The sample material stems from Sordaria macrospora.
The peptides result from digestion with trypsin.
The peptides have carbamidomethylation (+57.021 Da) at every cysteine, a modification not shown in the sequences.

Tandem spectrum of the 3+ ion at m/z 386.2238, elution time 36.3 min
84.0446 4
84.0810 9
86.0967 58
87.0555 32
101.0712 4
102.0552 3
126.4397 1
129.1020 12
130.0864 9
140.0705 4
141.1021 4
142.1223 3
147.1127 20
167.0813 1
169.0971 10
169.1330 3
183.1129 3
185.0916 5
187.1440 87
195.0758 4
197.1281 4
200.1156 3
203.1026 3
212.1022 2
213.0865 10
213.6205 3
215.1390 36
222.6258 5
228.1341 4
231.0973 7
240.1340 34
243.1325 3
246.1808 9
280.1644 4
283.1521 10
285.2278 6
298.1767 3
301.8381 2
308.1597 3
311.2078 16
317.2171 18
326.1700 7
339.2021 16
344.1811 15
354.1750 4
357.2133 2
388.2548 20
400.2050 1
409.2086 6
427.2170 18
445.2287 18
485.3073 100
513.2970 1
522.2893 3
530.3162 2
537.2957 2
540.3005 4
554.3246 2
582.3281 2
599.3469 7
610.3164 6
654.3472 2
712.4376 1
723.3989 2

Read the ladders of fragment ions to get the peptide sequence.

Precursor at m/z 386.2238 and 3+, hence neutral mass 1155.650 Da.

Beginning at water plus a proton (19.018), read the y ions from the C-terminus:
y1 147.1127: +128.0949 = K
y2 246.1808: +99.0681 = V
y3 317.2171: +71.0363 = A
y4 388.2548: +71.0377 = A
y5 485.3073: +97.0525 = P
y6 599.3469: +114.0396 = N
y7 712.4376: +113.0907 = L/I
Final y -> MH+: 444.22 = a stretch of undetermined residues

With a proton (1.007) as the starting point, the b ladder from the N-terminus reads:
b2 215.1390: +214.1317 = possibly L/I + T
b3 344.1811: +129.0421 = E
b4 445.2287: +101.0476 = T

Combined: <gap 214.1317>ETLNPAAVK. These steps give only the mass of each gap. Any L could be I.

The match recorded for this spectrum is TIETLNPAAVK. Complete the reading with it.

TI accounts for the 214.1317 gap (calc. 214.132).
Total: 1155.650 Da calculated, 1155.650 Da from the precursor.

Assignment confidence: 99%
Ions assigned: immonium E-18 = 84.0446; immonium K-17 = 84.0810; immonium L/I = 86.0967; immonium N = 87.0555; immonium E = 102.0552; y1-18 = 129.1020; y1-17 = 130.0864; PA-28 internal = 141.1021; y1 = 147.1127; PA internal = 169.0971; a2 = 187.1440; b2-18 = 197.1281; ET-28 internal = 203.1026; NP internal = 212.1022; ET-18 internal = 213.0865; b2 = 215.1390; LN internal = 228.1341; ET internal = 231.0973; PAA internal = 240.1340; IE internal = 243.1325; y2 = 246.1808; y3 = 317.2171; b3-18 = 326.1700; PAAV internal = 339.2021; b3 = 344.1811; NPAA internal = 354.1750; y4 = 388.2548; b4-18 = 427.2170; b4 = 445.2287; y5 = 485.3073; b5-18 = 540.3005; y6-17 = 582.3281; y6 = 599.3469; b6-18 = 654.3472; y7 = 712.4376